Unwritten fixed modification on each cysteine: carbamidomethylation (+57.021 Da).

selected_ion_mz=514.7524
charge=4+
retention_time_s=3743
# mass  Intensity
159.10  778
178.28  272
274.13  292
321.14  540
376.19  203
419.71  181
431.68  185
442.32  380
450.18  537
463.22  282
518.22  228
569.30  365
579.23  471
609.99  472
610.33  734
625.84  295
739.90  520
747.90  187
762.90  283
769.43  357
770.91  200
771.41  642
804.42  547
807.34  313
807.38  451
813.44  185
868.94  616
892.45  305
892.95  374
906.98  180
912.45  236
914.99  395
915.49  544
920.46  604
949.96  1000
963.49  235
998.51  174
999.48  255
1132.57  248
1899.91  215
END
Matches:
  SESEEEVLLVSSSRHPDR, almost certain, 99%
Mass error: -3.1 ppm
Explained intensity: 53%
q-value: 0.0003
Species: Mus musculus
Peak labels: [(949.96, "c(17)²⁺"), (159.10, "z(1)"), (868.94, "z(15)²⁺"), (804.42, "z(14)²⁺"), (321.14, "c(3)"), (450.18, "c(4)"), (739.90, "z(13)²⁺"), (579.23, "c(5)"), (892.95, "c(16)²⁺ isotope"), (569.30, "z(10)²⁺"), (807.34, "c(7)"), (892.45, "c(16)²⁺"), (625.84, "z(11)²⁺"), (274.13, "z(2)"), (463.22, "z(8)²⁺"), (1132.57, "c(10)"), (912.45, "z(16)²⁺"), (376.19, "z(6)²⁺"), (419.71, "z(7)²⁺")]

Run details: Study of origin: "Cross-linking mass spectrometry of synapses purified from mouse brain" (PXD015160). The sample under study is from Mus musculus. Sample conditions: material: hippocampal synaptosomes; treatment: DSSO cross-linking. Proteolytic enzyme: trypsin. MS/MS on LTQ Orbitrap, fragmentation by ETD.